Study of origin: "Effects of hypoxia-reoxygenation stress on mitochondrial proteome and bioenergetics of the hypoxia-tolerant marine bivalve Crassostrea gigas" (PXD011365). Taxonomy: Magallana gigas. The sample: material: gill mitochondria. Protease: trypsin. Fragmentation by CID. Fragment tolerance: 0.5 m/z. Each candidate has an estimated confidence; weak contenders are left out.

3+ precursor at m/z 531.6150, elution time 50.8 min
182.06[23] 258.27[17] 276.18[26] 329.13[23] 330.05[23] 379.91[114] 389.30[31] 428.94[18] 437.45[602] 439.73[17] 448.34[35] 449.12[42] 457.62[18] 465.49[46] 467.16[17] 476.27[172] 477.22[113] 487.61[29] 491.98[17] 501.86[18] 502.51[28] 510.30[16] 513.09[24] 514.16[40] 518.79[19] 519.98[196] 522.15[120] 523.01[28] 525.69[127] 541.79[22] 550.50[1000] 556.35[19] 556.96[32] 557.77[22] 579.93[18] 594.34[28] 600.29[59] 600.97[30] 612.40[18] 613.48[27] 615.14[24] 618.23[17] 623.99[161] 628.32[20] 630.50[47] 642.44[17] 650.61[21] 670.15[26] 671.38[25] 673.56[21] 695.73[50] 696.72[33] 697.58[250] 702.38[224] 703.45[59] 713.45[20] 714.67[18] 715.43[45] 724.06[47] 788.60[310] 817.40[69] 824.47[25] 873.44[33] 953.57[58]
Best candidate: QAFFPEDKQLLEK
Estimated confidence: secure
Elemental formula: C74H113N17O22 | Matched intensity: 59% | Backbone bonds with an ion: 8 of 12 | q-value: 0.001 | Protein's organism: Magallana gigas | Observed mass: 1591.823 Da | Order not fixed by the main ion series: Q1-A2, P5-E6, Q9-L10, E12-K13
Peak annotations: 182.06 b2-H2O+, 276.18 y2+, 379.91 y6++, 389.30 y3+, 437.45 y7++, 476.27 b4-H2O+, 525.69 precursor-H2O+++, 550.50 y9++, 623.99 y10++, 630.50 y5+, 697.58 y11++, 702.38 b6-H2O+, 703.45 b6-H2O+ iso1, 873.44 y7+